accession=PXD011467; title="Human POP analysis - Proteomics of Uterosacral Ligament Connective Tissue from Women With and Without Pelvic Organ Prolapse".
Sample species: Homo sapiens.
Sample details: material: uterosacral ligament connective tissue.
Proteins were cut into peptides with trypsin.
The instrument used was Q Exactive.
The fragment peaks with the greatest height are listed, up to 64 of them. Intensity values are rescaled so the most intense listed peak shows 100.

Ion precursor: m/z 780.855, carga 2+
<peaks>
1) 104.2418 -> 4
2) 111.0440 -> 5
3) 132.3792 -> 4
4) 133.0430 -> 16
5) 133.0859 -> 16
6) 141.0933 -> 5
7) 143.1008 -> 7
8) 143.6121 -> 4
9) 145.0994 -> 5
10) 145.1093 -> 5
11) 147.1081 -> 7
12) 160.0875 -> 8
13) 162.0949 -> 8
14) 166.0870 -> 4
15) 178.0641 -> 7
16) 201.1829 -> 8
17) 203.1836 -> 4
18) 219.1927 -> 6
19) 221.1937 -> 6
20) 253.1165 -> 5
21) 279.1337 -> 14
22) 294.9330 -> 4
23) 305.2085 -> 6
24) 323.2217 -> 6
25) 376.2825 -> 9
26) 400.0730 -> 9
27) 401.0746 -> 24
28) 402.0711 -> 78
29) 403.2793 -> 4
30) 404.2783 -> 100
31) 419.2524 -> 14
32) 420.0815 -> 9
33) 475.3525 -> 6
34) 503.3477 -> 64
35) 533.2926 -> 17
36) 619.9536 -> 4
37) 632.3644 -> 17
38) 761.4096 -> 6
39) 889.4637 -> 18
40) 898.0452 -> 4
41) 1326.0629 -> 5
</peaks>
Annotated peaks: 133.0430 (immonium C(cam)), 166.0870 (y(1)), 253.1165 (y(2)), 305.2085 (whole tag), 419.2524 (b(1)), 533.2926 (b(2)), 632.3644 (b(3)), 761.4096 (b(4)), 889.4637 (b(5))
Proposed peptide: [iTRAQ8plex]-NNVEQVC[Carbamidomethyl]C[Carbamidomethyl]SF (highly likely)
Modified residues: an iTRAQ 8-plex tag on the N-terminus, carbamidomethylation on C7 and carbamidomethylation on C8; Calculated monoisotopic mass: 1559.7015 Da; Explained intensity: 19%; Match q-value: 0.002; Protein: Collagen alpha-1(VI) chain (COL6A1, P12109); Residues: 241-250; Observed mass: 1559.695 Da; Specificity: one end was not made by the enzyme